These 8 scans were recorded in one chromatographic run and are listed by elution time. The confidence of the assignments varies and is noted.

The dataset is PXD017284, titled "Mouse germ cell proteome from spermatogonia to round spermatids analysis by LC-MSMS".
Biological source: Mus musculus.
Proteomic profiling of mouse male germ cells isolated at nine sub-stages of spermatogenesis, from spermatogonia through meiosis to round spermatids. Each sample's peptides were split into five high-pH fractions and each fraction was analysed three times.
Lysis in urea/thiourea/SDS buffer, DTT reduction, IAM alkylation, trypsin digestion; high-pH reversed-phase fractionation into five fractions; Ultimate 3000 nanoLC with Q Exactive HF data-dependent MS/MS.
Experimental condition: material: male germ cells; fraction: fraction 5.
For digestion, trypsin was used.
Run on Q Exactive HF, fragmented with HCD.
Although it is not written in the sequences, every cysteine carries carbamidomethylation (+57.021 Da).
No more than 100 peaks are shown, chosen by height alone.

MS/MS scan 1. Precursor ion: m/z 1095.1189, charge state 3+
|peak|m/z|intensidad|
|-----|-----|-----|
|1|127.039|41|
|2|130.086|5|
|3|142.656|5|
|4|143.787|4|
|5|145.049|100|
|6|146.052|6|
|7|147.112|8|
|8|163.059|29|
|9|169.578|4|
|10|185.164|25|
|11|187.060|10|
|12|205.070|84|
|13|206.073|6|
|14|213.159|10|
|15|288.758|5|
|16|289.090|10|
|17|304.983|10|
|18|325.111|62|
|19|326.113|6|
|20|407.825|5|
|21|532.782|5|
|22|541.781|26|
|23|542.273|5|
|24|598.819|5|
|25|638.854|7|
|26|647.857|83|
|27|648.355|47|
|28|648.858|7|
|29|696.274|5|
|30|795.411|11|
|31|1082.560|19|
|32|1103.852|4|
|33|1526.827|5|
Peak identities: -
Peptide: unknown

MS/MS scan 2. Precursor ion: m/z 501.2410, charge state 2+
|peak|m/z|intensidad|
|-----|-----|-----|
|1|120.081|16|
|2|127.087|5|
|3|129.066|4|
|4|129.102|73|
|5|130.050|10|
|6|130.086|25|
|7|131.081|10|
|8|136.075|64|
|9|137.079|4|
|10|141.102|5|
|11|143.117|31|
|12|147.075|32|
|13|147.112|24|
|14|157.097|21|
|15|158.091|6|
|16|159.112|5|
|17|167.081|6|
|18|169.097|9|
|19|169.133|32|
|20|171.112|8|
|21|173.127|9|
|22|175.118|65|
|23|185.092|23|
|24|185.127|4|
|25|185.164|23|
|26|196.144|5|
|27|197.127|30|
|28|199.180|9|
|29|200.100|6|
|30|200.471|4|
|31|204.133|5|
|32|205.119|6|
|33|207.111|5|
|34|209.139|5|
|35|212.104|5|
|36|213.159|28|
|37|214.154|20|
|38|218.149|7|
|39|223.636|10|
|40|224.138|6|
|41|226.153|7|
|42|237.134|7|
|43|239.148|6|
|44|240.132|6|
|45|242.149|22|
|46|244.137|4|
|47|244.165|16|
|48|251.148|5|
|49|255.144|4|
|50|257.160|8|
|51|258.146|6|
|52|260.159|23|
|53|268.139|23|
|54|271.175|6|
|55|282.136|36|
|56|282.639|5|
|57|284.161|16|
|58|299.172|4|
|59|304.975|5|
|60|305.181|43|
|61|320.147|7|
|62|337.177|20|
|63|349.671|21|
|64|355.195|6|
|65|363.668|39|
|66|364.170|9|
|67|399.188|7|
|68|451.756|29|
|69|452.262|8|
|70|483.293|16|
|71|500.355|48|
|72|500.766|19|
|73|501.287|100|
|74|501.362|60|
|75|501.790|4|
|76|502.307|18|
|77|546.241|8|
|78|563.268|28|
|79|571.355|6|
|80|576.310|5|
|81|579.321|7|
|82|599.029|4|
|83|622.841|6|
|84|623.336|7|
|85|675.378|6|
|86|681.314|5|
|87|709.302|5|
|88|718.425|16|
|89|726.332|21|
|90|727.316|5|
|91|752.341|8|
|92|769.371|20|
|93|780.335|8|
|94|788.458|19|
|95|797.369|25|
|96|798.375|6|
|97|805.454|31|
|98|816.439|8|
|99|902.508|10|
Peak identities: -
Peptide: unidentified

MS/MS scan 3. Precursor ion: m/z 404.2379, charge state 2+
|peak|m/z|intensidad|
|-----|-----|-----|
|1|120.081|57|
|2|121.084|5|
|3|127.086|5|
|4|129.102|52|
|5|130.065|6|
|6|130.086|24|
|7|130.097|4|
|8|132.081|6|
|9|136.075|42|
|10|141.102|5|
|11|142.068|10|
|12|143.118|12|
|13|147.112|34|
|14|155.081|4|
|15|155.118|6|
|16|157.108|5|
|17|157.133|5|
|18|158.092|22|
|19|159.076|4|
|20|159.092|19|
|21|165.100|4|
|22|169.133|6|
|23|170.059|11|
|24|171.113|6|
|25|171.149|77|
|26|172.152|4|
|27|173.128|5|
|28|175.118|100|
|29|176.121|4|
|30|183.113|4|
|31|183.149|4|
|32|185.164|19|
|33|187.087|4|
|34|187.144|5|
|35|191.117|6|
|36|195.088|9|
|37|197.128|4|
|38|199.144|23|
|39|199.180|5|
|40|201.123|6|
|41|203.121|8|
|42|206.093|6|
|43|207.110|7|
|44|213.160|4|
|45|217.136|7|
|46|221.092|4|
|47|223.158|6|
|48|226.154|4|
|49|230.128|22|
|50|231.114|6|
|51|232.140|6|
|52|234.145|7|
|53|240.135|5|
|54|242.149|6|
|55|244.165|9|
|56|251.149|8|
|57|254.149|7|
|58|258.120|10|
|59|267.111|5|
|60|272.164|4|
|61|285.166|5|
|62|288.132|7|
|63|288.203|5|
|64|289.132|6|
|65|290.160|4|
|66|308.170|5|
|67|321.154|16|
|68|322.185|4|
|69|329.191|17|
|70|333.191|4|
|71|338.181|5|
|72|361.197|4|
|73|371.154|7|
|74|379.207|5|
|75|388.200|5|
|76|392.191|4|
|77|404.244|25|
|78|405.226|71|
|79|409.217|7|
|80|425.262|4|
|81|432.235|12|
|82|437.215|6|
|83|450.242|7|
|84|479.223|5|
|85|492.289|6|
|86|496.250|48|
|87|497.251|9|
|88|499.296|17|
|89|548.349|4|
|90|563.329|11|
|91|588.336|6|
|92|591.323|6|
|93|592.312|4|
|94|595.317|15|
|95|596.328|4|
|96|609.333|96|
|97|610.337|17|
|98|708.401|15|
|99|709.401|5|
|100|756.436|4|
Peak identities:
175.118	y1
338.181	y2
409.217	y3
609.333	y5
708.401	y6
199.144	b2
157.108	y1-H2O
158.092	y1-NH3
321.154	y2-NH3
392.191	y3-NH3
591.323	y5-H2O
592.312	y5-NH3
171.149	a2
136.075	Y immonium
172.152	a2+i
176.121	y1+i
610.337	y5+i
709.401	y6+i
Peptide: VVSLAYR (40%) / VVLSAYR (20%)

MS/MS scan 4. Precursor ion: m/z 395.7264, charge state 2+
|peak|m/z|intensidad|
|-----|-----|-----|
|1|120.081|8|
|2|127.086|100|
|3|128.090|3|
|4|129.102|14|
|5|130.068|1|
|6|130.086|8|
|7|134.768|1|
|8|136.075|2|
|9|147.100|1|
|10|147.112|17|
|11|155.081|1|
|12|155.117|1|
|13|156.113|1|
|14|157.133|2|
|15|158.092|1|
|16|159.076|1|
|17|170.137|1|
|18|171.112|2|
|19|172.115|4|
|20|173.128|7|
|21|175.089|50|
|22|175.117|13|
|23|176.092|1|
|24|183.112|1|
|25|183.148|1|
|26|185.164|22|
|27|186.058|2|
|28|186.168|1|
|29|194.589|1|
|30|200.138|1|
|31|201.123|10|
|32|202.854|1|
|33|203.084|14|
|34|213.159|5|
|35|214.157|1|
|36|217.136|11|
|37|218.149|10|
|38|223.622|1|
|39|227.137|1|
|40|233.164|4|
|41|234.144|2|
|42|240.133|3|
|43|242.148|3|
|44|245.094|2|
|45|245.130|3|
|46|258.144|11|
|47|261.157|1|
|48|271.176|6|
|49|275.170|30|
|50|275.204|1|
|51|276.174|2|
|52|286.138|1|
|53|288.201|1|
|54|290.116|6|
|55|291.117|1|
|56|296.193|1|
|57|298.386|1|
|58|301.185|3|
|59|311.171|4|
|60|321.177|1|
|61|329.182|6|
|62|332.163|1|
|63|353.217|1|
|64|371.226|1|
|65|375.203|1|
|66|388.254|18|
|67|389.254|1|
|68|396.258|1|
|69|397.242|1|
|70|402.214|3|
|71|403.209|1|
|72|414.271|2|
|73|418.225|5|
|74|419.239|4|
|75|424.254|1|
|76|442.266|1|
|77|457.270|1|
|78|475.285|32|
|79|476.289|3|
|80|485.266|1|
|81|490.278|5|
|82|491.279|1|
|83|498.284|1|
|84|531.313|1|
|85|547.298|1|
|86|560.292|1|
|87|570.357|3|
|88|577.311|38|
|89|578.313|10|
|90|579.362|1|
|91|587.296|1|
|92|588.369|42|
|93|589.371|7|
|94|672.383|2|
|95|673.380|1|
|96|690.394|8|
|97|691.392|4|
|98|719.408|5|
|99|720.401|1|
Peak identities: -
Peptide: no peptide assigned

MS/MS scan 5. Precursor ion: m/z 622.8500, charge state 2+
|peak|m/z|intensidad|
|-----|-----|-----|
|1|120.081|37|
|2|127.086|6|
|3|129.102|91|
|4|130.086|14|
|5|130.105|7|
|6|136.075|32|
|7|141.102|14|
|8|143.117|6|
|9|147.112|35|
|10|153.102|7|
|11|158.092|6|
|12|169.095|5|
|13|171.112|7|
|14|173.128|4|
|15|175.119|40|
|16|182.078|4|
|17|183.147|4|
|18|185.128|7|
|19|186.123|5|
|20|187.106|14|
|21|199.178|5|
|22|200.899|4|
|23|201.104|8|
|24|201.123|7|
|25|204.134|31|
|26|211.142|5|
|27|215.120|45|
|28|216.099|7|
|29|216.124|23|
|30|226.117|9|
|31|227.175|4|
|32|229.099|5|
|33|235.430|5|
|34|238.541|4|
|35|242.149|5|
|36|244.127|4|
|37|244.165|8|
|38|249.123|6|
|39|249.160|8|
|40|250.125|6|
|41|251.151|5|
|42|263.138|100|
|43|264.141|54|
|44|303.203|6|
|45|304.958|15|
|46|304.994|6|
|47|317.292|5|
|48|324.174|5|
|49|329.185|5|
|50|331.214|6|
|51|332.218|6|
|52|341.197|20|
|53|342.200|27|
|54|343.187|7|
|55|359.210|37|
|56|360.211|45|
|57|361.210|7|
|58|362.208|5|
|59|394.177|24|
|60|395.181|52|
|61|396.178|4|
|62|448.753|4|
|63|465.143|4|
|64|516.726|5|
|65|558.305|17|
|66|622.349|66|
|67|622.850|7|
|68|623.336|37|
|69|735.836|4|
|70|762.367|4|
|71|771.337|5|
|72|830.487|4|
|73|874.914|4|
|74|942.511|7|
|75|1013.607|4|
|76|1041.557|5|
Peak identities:
147.112	y1
204.134	y2
303.203	y3
186.123	b2
942.511	b10
1041.557	b11
129.102	y1-H2O
130.086	y1-NH3
187.106	y2-NH3
830.487	y8-H2O
169.095	b2-NH3
226.117	b3-NH3
622.850	prec^2
120.081	F immonium
130.105	y1-H2O+i
Peptide: KGGPGPTLSFVGK (55%)

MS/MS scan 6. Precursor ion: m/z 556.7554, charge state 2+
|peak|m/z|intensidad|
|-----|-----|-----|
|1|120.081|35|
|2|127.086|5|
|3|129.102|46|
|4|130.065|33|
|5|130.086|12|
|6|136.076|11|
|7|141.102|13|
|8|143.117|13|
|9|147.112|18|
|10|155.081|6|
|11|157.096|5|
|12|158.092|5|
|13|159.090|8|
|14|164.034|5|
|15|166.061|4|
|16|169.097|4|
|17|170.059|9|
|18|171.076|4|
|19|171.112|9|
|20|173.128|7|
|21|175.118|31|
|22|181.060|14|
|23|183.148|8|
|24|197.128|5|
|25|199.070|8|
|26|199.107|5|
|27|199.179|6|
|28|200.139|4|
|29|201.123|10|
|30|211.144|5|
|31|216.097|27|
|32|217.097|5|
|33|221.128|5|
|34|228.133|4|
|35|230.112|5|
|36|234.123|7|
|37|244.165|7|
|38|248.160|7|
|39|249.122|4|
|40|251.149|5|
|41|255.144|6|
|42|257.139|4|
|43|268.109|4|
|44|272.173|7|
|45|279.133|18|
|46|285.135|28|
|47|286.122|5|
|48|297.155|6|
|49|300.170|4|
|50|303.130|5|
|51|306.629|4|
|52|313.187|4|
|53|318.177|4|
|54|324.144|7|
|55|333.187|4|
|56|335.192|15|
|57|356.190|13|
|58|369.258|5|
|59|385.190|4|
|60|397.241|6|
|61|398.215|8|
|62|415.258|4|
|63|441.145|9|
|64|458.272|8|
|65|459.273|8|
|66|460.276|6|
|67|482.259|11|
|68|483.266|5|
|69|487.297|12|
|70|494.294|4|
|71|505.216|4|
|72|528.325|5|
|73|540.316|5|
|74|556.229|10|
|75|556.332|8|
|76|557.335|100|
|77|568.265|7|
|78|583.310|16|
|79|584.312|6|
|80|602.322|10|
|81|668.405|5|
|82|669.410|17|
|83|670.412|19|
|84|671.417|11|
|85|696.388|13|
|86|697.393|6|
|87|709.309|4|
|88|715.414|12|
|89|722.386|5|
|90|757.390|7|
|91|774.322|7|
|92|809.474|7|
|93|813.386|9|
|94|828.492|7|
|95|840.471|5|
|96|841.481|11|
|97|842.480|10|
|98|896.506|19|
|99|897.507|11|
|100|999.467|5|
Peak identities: -
Peptide: unknown

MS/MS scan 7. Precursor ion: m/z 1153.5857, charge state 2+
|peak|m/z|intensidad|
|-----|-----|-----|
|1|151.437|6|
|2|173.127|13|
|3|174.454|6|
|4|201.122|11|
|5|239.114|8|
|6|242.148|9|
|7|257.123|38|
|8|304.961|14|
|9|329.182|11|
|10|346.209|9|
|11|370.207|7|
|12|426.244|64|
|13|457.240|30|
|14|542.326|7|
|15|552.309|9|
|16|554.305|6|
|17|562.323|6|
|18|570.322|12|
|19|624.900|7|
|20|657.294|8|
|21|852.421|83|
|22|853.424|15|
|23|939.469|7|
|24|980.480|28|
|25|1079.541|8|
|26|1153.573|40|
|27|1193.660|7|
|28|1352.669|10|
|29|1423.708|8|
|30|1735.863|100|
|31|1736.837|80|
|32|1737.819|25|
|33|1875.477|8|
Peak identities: -
Peptide: unassigned

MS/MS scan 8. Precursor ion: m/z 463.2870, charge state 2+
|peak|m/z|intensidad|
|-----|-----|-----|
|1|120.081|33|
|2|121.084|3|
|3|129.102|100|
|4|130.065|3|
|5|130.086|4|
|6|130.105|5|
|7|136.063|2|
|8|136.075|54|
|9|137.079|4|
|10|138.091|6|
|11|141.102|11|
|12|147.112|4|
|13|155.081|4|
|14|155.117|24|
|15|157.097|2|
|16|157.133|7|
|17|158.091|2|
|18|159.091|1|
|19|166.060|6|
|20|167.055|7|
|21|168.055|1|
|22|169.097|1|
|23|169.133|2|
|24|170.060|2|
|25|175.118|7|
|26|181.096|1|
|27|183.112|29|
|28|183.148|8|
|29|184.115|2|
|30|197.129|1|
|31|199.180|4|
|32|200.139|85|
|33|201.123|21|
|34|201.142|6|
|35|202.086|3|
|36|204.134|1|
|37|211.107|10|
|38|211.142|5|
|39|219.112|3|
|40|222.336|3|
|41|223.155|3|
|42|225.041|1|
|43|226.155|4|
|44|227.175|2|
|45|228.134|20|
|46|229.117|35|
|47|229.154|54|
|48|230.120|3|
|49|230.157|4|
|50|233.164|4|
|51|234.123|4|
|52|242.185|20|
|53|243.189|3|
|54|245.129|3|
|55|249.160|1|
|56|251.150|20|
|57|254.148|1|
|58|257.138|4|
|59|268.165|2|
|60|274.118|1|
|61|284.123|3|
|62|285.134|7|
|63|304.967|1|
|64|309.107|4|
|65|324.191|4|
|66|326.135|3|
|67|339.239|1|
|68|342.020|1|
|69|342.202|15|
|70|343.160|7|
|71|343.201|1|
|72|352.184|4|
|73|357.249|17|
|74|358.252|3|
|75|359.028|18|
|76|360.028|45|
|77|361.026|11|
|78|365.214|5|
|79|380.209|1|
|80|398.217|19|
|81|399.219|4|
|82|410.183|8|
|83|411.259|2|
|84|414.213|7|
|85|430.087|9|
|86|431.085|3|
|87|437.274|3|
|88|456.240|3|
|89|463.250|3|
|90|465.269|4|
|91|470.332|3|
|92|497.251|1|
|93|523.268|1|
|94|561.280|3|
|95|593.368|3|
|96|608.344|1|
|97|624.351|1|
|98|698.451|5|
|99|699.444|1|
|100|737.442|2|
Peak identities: -
Peptide: none found